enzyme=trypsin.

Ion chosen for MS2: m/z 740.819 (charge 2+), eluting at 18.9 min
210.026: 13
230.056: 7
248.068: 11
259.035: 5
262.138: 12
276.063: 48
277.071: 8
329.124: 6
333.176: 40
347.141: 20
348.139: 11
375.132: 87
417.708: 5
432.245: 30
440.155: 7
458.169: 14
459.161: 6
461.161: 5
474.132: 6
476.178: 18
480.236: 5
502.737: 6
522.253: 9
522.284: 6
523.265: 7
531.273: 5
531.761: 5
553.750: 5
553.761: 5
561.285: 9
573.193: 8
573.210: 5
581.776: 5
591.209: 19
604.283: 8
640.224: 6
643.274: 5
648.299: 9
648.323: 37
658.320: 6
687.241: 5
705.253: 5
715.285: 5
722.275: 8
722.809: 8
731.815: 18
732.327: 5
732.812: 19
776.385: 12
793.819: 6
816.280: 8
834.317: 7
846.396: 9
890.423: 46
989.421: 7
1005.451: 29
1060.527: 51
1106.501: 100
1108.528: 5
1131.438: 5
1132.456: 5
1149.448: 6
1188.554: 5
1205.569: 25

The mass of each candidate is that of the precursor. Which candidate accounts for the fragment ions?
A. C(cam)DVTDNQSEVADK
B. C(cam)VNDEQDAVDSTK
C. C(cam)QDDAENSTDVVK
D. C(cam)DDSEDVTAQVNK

Result: A, C(cam)DVTDNQSEVADK. Matches among the b and y ions: 16 for A, 0 for B, 0 for C and 2 for D.

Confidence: high
Annotation: y2 +DK 262.14, y3 +A 333.18, y4 +V 432.25, y5 +E 561.29, y6 +S 648.32, y7 +Q 776.39, y8 +N 890.42, y9 +D 1005.45, y10 +T 1106.50, y10^2 553.75, y11 +V 1205.57, b2 +C(cam)D 276.06, b3 +V 375.13, b4 +T 476.18, b5 +D 591.21, b6 +N 705.25, y11-NH3 1188.55, b4-H2O 458.17, b5-H2O 573.19, b6-H2O 687.24, b7-NH3 816.28, b10-NH3 1131.44, a2 248.07, a3 347.14, precursor-H2O^2 731.82